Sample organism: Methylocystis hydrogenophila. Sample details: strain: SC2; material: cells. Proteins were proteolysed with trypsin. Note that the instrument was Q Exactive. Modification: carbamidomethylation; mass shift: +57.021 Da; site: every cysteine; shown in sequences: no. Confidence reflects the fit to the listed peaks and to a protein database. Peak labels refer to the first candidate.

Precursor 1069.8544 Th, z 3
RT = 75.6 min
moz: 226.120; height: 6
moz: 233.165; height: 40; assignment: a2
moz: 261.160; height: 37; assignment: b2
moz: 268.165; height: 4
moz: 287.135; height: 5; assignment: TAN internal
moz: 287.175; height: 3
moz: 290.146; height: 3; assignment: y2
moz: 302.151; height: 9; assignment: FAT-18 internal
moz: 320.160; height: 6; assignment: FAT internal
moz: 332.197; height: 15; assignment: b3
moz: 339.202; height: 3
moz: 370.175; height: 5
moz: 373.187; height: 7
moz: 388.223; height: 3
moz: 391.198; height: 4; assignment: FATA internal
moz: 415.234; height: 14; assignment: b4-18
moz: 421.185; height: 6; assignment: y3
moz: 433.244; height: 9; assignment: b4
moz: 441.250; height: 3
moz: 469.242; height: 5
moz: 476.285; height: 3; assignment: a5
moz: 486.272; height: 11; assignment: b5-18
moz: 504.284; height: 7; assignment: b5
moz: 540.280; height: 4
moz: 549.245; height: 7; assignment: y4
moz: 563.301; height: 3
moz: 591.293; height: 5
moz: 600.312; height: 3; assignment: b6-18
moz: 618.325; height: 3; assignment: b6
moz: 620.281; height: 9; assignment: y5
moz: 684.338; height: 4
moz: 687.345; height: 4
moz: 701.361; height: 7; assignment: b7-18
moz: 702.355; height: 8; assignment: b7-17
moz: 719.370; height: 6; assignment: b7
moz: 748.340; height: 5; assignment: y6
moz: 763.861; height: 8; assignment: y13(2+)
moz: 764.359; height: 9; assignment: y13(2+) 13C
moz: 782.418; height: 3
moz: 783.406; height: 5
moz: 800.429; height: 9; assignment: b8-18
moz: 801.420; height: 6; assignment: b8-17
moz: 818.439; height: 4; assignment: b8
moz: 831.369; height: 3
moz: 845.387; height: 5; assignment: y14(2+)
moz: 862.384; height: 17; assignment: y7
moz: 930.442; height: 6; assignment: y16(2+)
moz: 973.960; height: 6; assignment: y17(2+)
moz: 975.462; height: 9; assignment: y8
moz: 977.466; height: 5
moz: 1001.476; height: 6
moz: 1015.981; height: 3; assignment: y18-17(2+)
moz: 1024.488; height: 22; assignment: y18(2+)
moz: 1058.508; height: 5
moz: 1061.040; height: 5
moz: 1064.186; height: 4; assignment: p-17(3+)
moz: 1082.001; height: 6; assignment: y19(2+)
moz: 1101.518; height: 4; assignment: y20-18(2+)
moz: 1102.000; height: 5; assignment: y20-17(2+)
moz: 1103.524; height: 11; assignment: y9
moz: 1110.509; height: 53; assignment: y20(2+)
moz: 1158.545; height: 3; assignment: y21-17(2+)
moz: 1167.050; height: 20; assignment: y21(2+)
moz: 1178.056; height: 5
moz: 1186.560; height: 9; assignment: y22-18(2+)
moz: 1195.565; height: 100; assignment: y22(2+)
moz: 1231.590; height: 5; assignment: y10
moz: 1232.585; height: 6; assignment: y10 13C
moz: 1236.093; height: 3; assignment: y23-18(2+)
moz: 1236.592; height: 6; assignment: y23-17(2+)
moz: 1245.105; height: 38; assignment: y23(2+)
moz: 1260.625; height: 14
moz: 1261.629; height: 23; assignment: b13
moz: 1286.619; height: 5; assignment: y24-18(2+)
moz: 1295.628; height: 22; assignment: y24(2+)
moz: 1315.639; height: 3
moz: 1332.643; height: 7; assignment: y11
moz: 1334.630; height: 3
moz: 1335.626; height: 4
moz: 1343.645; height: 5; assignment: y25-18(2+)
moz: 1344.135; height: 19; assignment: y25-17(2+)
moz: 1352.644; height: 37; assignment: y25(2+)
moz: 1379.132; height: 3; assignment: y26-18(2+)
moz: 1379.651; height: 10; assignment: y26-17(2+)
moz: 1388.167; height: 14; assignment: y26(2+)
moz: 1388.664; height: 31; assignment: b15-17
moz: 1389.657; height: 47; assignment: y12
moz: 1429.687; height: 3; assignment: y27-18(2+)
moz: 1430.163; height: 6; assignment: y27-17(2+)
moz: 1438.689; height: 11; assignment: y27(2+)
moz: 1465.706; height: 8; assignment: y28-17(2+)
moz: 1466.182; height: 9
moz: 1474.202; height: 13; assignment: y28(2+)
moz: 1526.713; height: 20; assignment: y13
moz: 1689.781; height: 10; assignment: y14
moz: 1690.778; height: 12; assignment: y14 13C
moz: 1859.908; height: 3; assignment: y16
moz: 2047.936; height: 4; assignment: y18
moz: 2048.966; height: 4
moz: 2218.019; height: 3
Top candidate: LFATANTVGLGDTSGLYHGTQQINQAQMDR
Confidence: high, 99%
PTMs: none
Theoretical neutral mass: 3206.5415 Da
Share of listed intensity explained: 87%
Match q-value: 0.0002
Source protein: Cobaltochelatase subunit CobS (cobS, A0A3G8M6G6)
Neutral mass: 3206.541 Da
Residues the ladder does not order: L1-F2, G15-L16, D29-R30